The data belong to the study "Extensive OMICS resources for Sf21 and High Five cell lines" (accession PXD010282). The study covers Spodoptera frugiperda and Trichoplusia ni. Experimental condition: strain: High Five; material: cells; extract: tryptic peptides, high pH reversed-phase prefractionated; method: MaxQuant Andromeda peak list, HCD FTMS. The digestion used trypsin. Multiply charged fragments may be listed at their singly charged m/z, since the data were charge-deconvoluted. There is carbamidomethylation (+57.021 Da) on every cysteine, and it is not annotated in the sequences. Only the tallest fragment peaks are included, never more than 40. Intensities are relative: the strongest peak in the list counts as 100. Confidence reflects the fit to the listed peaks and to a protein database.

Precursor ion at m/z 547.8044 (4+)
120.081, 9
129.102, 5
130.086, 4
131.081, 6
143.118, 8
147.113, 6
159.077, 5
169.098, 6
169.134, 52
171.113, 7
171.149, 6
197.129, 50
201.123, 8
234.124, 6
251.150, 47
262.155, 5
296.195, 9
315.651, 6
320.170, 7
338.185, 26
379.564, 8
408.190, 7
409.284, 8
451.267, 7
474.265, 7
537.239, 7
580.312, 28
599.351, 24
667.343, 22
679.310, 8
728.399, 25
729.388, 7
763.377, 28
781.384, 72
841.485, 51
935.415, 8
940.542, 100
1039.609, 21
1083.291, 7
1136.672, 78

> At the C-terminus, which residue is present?
Lysine (K).

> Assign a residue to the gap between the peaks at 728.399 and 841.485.
The step is 113.086; leucine or isoleucine (L/I) has residue mass 113.084 and matches it.

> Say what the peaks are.
ion	m/z
y1-H2O	129.102
y1-NH3	130.086
int. SA-CO	131.081
y1	147.113
int. SA	159.077
int. AP	169.098
int. PV-CO	169.134
int. PV	197.129
int. SI	201.123
b2	251.150
b3-H2O	320.170
b3	338.185
y10+++	379.564
int. PVVL	409.284
b4	451.267
b5	580.312
y5	599.351
b6	667.343
y6	728.399
b7-H2O	763.377
b7	781.384
y7	841.485
y8	940.542
y9	1039.609
y10	1136.672

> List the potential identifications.
- LHSIESNLSAPVVLEHLTTK (high)